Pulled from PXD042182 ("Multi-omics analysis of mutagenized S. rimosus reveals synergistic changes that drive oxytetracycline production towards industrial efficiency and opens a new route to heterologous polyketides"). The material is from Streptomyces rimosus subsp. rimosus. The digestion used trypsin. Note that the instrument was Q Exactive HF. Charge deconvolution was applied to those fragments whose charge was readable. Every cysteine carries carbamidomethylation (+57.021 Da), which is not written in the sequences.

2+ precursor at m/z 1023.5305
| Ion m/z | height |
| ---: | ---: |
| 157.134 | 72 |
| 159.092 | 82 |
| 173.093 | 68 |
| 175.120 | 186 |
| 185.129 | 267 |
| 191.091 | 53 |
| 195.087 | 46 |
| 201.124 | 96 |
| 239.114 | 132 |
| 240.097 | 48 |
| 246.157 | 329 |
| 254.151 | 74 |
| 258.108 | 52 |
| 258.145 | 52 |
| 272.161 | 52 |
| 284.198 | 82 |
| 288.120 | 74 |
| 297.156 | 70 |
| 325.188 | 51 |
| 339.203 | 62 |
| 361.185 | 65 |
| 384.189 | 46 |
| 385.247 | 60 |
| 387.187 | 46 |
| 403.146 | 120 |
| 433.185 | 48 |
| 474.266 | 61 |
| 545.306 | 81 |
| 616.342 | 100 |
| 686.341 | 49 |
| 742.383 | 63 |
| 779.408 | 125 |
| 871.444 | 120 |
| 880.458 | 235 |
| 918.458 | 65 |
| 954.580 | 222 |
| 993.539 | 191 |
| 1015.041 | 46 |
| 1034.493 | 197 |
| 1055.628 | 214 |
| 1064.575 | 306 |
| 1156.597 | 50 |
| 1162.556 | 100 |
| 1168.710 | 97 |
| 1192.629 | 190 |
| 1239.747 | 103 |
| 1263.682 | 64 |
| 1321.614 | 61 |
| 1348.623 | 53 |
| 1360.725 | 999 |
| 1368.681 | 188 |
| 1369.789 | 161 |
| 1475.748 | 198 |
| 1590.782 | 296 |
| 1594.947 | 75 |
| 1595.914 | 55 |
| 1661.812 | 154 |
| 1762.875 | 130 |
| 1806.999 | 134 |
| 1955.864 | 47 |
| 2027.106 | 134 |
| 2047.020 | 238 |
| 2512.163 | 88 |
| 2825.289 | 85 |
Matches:
1. IAVTADDPAQALTYAALDAR, probability 99%
Mods: none | Matched intensity: 60% | Source protein: Dimodular nonribosomal peptide synthase (dhbF17, A0ABY3ZHH2) | Species: Streptomyces rimosus | Precursor neutral mass: 2045.046 Da | Residues whose order the peaks leave open: I1-A2
Peak identities: y13 (1360.725); y2 (246.157); y10 (1064.575); y15 (1590.782); b2 (185.129); y8 (880.458); y14 (1475.748); y9 (993.539); y11 (1192.629); y1 (175.120); y16 (1661.812); y17 (1762.875); y7 (779.408); internal-TADD (403.146); y6 (616.342); internal-VT (201.124); b3 (284.198); y5 (545.306); internal-TAD (288.120); internal-AVT-H2O (254.151); a2 (157.134); internal-PAQ (297.156); internal-TA (173.093); y3 (361.185); y12 (1263.682); y4 (474.266); b4 (385.247); internal-AVT (272.161); b7 (686.341); internal-VTAD (387.187)